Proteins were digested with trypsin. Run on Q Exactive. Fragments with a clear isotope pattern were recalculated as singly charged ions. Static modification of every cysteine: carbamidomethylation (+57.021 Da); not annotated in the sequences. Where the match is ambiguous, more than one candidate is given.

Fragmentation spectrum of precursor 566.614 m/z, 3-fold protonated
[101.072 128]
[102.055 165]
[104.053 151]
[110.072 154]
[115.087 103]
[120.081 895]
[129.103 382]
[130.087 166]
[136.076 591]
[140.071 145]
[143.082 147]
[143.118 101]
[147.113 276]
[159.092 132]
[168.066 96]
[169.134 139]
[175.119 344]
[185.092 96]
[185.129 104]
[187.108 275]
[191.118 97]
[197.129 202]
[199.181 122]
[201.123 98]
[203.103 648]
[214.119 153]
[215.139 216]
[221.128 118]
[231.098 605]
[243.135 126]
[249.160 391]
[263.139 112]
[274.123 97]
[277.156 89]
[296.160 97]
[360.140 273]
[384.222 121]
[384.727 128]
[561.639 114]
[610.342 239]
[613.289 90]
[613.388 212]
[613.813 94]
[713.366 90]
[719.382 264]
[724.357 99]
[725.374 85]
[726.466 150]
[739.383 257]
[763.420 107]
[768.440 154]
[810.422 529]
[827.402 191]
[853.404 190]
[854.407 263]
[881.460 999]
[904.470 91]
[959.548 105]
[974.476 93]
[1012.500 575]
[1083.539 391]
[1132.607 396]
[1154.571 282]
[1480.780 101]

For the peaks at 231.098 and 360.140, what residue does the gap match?
Spacing 129.042 -> glutamate (E), residue mass 129.043.

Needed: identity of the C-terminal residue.
Arginine [R].

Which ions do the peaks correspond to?
881.460 y8, 203.103 a2, 231.098 b2, 1012.500 y9, 810.422 y7, 1083.539 y10, 175.119 y1, 1154.571 y11, 360.140 b3, 739.383 y6, 610.342 y5, 102.055 imm(E), 110.072 imm(H), 214.119 AAA internal, 104.053 imm(M), 274.123 AAM internal, 725.374 y14-H2O++

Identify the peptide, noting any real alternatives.
TEELAAAMAAENHAIR (0.99)